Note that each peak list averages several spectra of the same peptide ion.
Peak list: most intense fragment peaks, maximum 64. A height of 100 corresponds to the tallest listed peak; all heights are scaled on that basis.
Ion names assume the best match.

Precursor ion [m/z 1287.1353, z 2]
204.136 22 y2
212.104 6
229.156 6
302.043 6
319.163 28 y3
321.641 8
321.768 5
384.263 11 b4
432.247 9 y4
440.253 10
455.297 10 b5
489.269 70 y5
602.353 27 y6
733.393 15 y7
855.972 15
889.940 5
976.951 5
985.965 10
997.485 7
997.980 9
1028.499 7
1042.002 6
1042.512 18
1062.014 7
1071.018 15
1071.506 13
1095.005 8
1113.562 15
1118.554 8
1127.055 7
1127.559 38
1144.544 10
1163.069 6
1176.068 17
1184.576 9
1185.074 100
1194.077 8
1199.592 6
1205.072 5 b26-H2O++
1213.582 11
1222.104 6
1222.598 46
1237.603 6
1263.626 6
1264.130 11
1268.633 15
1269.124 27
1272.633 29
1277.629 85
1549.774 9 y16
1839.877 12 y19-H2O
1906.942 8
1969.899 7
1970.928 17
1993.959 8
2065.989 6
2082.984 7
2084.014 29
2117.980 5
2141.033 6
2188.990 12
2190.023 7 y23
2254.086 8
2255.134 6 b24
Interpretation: KGVVACSAGNHAQGVSLSCAMLGIDGK (probable, 90%)
Modified residues: none
Formula: C106H181N33O35S3
Matched intensity: 24%
Protein's organism: Escherichia coli

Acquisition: Sample from Escherichia coli. The experiment used HCD for fragmentation.